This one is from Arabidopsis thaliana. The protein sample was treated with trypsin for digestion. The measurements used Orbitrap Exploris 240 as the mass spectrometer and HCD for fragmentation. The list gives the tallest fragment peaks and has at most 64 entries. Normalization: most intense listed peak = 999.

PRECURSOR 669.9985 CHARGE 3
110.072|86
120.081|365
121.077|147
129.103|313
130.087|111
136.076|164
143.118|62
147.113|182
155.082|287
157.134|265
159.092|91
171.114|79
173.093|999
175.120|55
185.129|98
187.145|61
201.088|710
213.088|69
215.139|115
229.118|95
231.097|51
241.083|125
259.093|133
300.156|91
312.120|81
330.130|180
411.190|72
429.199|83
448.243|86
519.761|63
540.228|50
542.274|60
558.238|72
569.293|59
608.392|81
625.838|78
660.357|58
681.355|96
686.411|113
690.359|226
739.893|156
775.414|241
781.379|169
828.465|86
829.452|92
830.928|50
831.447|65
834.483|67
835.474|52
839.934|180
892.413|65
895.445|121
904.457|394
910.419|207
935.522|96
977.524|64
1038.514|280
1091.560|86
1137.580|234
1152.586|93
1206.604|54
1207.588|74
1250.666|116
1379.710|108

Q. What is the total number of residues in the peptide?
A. Peptide length = 18 residues.

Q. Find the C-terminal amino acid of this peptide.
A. Lysine (K).

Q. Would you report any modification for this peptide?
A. No modifications to list.

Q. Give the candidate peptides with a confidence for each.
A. AEEEAVEIVKEGFETAEK (very high)

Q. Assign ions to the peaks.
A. F immonium (120.081); y(1)-H2O+ (129.103); y(1)-NH3+ (130.087); internal AV-CO (143.118); y(1)+ (147.113); internal AV (171.114); a(2)+ (173.093); b(2)+ (201.088); internal ET-H2O (213.088); internal VE (229.118); internal ET (231.097); internal EE-H2O (241.083); internal EE (259.093); internal EAV (300.156); b(3)-H2O+ (312.120); b(3)+ (330.130); internal EEAV (429.199); y(4)+ (448.243); y(9)++ (519.761); y(10)++ (569.293); y(11)++ (625.838); y(12)-H2O++ (681.355); y(12)++ (690.359); y(13)++ (739.893); y(14)++ (775.414); y(7)+ (781.379); y(15)-H2O++ (830.928); y(15)++ (839.934); y(8)-H2O+ (892.413); y(16)-H2O++ (895.445); y(16)++ (904.457); y(8)+ (910.419); y(9)+ (1038.514); y(10)+ (1137.580); y(11)+ (1250.666); y(12)+ (1379.710)

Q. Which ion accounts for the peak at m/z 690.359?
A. For m/z 690.359, the assignment is y(12)++: the last 12 residues (EIVKEGFETAEK), charge 2+.

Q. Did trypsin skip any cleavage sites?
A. n = 1; after K10.

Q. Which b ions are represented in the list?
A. b2 and b3.